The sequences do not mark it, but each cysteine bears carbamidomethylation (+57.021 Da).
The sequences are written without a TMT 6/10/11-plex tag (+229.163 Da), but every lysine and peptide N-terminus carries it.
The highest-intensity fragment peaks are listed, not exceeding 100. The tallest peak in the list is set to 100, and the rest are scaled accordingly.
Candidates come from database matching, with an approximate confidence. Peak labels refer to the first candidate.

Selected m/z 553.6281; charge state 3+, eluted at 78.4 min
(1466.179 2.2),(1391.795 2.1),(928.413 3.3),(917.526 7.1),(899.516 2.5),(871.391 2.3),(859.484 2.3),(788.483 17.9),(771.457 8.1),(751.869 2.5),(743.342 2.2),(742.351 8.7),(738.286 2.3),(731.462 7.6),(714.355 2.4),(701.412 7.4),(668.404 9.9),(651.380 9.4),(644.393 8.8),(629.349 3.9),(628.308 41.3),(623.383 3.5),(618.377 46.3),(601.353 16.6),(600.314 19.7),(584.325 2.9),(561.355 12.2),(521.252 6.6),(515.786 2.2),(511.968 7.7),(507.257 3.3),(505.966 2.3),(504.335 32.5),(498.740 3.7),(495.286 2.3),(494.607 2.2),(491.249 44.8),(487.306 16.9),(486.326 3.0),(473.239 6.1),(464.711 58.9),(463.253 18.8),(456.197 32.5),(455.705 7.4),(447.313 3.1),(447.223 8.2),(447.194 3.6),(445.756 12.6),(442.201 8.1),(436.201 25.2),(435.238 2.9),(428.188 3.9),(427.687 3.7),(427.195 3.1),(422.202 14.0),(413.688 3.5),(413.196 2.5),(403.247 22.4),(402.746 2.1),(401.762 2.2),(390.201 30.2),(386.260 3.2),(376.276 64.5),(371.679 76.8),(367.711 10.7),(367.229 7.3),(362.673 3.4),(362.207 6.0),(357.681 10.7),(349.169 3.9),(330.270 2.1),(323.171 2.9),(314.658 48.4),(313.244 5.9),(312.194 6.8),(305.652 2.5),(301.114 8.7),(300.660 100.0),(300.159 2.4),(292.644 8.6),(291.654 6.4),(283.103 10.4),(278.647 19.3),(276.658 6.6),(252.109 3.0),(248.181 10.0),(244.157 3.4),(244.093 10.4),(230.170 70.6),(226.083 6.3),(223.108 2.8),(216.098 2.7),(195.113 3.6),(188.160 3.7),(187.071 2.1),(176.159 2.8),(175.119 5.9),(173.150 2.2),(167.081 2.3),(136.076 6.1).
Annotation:
| m/z | ion |
|---|---|
| 376.276 | y1 |
| 504.335 | y2 |
| 618.377 | y3 |
| 731.462 | y4 |
| 788.483 | y5 |
| 917.526 | y6 |
| 390.201 | b1 |
| 491.249 | b2 |
| 628.308 | b3 |
| 314.658 | b3++ |
| 742.351 | b4 |
| 371.679 | b4++ |
| 871.391 | b5 |
| 436.201 | b5++ |
| 928.413 | b6 |
| 464.711 | b6++ |
| 521.252 | b7++ |
| 486.326 | y2-H2O |
| 487.306 | y2-NH3 |
| 244.157 | y2-NH3++ |
| 601.353 | y3-NH3 |
| 771.457 | y5-NH3 |
| 899.516 | y6-H2O |
| 473.239 | b2-H2O |
| 305.652 | b3-H2O++ |
| 362.673 | b4-H2O++ |
| 427.195 | b5-H2O++ |
| 427.687 | b5-NH3++ |
| 455.705 | b6-H2O++ |
| 456.197 | b6-NH3++ |
| 362.207 | a1 |
| 463.253 | a2 |
| 600.314 | a3 |
| 714.355 | a4 |
| 187.071 | internal EG |
| 216.098 | internal NE-CO |
| 226.083 | internal NE-H2O |
| 244.093 | internal NE |
| 252.109 | internal HN |
| 283.103 | internal NEG-H2O |
| 301.114 | internal NEG |
| 230.170 | intact tag |
| 428.188 | b5-NH3++ M+1 |
Sequence: CTHNEGLNQK
Posterior probability: 0.99
Also possible: -
Modifications: only the fixed ones
Formula: C63[13C]8H117N19[15N]2O22S
Monoisotopic mass: 1657.8612 Da
Bonds covered: 9 of 9
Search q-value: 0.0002
Observed mass: 1657.862 Da

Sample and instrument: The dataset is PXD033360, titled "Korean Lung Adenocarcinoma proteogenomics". Organism of origin: Homo sapiens. Sample details: material: lung tissue; clinical group: never-smoker lung adenocarcinoma without EGFR or ALK alteration; extract: tryptic peptides, high-pH reversed-phase fraction, global proteome; fraction: 9. Peptides were produced with trypsin as the protease. Measured on Q Exactive (HCD).